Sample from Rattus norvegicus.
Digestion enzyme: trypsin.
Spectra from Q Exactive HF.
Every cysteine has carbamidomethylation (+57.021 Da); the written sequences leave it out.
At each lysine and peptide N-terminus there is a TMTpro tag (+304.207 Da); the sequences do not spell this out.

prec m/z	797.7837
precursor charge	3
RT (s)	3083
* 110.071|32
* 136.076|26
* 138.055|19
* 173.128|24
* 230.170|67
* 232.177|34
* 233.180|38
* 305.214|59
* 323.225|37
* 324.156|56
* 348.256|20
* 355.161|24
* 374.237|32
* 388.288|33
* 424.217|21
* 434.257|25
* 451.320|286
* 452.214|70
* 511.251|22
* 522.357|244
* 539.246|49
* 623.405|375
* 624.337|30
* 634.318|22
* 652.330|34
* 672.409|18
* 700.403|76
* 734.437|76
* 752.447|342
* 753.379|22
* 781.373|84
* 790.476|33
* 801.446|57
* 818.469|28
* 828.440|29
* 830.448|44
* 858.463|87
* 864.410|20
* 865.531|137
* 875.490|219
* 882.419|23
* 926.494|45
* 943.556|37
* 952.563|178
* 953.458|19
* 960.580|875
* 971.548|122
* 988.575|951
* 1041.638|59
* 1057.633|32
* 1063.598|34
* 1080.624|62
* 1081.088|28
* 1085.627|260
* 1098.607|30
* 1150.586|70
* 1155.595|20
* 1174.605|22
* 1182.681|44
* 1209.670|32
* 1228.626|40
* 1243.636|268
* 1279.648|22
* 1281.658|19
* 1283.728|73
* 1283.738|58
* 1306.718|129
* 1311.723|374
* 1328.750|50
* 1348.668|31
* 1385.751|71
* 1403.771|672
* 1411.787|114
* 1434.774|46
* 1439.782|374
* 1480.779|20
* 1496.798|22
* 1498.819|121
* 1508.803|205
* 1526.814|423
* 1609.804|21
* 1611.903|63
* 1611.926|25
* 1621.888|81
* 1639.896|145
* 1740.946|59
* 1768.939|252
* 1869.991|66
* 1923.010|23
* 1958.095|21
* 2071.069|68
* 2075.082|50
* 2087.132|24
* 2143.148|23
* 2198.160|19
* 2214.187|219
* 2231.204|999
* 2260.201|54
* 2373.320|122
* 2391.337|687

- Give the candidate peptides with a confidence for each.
  EREVGIPPEQSLETAK
Reliability: 99%

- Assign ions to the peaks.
  y1 451.320, y2 522.357, y3 623.405, y4 752.447, y5 865.531, y6 952.563, y7 1080.624, y8 1209.670, y9 1306.718, y10 1403.771, y15 1958.095, b1 434.257, b4 818.469, b5 875.490, b6 988.575, b7 1085.627, b8 1182.681, b9 1311.723, b10 1439.782, b11 1526.814, b12 1639.896, b13 1768.939, b14 1869.991, y4-H2O 734.437, y7-NH3 1063.598, y10-H2O 1385.751, b4-NH3 801.446, b5-NH3 858.463, b6-NH3 971.548, b11-H2O 1508.803, b12-H2O 1621.888, b14-H2O++ 926.494, b15-H2O 1923.010, a4 790.476, a6 960.580, a7 1057.633, a9 1283.728, a10 1411.787, a11 1498.819, a12 1611.903, a13 1740.946, precursor 2391.337, PPE internal 324.156, PEQ internal 355.161, PPEQ internal 452.214, PPEQS internal 539.246, PPEQSL internal 652.330, whole tag 305.214

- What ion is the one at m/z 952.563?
  It is y6 at m/z 952.563: the last 6 residues (SLETAK), charge 1+.